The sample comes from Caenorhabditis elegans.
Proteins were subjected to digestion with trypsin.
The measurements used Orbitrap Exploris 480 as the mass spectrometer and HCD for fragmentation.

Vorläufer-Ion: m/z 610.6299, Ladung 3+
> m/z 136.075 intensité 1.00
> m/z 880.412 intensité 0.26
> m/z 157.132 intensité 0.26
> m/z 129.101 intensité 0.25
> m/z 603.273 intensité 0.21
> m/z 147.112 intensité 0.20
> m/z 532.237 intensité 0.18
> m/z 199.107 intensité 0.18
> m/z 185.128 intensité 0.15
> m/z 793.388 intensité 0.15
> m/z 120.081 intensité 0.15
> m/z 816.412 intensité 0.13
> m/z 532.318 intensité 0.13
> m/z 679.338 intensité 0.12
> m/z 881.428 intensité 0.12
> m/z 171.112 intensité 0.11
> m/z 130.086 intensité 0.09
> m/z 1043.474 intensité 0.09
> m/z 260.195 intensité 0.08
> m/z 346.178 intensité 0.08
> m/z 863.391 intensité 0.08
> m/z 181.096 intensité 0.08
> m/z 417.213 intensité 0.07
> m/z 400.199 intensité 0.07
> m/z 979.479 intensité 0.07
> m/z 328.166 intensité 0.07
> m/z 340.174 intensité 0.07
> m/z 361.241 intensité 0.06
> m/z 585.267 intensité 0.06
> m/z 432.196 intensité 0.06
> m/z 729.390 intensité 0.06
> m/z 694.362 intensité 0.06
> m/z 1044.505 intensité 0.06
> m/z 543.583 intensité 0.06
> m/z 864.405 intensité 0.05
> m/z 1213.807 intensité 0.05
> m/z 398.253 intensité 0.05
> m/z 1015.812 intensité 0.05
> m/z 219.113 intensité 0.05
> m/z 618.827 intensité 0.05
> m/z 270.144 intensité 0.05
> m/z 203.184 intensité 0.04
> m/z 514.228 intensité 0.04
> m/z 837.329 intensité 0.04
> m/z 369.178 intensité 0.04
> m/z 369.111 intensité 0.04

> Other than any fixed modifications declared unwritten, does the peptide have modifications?
The answer is yes: oxidation on M12.

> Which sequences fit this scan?
IAPTFADAYSNM[Oxidation]GNTLK
Est. probability: 99%

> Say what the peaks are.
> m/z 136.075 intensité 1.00 Y immonium
> m/z 880.412 intensité 0.26 y8
> m/z 157.132 intensité 0.26 a2
> m/z 129.101 intensité 0.25 y1-H2O
> m/z 603.273 intensité 0.21 int. PTFADA
> m/z 147.112 intensité 0.20 y1
> m/z 532.237 intensité 0.18 int. PTFAD
> m/z 199.107 intensité 0.18 int. PT
> m/z 185.128 intensité 0.15 b2
> m/z 793.388 intensité 0.15 y7
> m/z 120.081 intensité 0.15 F immonium
> m/z 816.412 intensité 0.13 y8-CH4SO
> m/z 532.318 intensité 0.13 unknown
> m/z 679.338 intensité 0.12 y6
> m/z 881.428 intensité 0.12 unknown
> m/z 171.112 intensité 0.11 int. PT-CO
> m/z 130.086 intensité 0.09 y1-NH3
> m/z 1043.474 intensité 0.09 y9
> m/z 260.195 intensité 0.08 y2
> m/z 346.178 intensité 0.08 unknown
> m/z 863.391 intensité 0.08 y8-NH3
> m/z 181.096 intensité 0.08 int. PT-H2O
> m/z 417.213 intensité 0.07 int. APTF
> m/z 400.199 intensité 0.07 unknown
> m/z 979.479 intensité 0.07 y9-CH4SO
> m/z 328.166 intensité 0.07 unknown
> m/z 340.174 intensité 0.07 y6++
> m/z 361.241 intensité 0.06 y3
> m/z 585.267 intensité 0.06 unknown
> m/z 432.196 intensité 0.06 y8-NH3++
> m/z 729.390 intensité 0.06 unknown
> m/z 694.362 intensité 0.06 unknown
> m/z 1044.505 intensité 0.06 unknown
> m/z 543.583 intensité 0.06 unknown
> m/z 864.405 intensité 0.05 unknown
> m/z 1213.807 intensité 0.05 unknown
> m/z 398.253 intensité 0.05 unknown
> m/z 1015.812 intensité 0.05 unknown
> m/z 219.113 intensité 0.05 int. FA
> m/z 618.827 intensité 0.05 unknown
> m/z 270.144 intensité 0.05 int. APT
> m/z 203.184 intensité 0.04 unknown
> m/z 514.228 intensité 0.04 unknown
> m/z 837.329 intensité 0.04 unknown
> m/z 369.178 intensité 0.04 unknown
> m/z 369.111 intensité 0.04 unknown

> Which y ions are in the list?
y1, y2, y3, y6, y7, y8 and y9.

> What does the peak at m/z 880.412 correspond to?
The peak at m/z 880.412 belongs to y8, i.e. the last 8 residues (SNMGNTLK), charge 1+.

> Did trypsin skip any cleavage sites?
No missed sites.